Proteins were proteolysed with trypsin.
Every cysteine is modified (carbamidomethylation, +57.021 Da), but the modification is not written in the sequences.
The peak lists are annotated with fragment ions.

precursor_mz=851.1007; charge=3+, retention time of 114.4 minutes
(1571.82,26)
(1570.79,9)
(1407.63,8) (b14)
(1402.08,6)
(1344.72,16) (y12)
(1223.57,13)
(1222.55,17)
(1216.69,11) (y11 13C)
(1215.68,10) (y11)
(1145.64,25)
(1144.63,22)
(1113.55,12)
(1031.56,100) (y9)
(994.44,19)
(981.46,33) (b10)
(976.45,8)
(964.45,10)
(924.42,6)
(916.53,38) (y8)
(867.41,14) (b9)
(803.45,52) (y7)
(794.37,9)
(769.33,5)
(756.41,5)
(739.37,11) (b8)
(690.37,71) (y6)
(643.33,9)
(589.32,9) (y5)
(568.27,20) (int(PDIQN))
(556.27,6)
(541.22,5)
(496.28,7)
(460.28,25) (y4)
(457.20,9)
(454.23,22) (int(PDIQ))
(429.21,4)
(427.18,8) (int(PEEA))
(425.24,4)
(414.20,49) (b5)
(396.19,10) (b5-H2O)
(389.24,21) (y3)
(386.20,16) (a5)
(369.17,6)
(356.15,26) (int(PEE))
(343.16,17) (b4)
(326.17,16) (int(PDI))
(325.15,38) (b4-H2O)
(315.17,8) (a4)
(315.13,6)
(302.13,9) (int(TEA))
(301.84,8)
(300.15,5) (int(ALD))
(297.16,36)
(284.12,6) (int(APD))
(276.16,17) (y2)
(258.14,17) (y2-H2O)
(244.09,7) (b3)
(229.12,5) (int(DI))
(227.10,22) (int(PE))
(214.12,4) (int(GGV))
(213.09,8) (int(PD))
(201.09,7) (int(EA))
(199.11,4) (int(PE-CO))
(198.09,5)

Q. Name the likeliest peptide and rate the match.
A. EGGVAPDIQNPEEALDLITEAIEK (prob. 99%)

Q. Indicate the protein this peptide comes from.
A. Enolase (SMACR_00379, A0A8S8ZQ61), residues 211 to 234.

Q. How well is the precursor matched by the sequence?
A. Computed m/z 851.0973, giving +4.0 ppm error.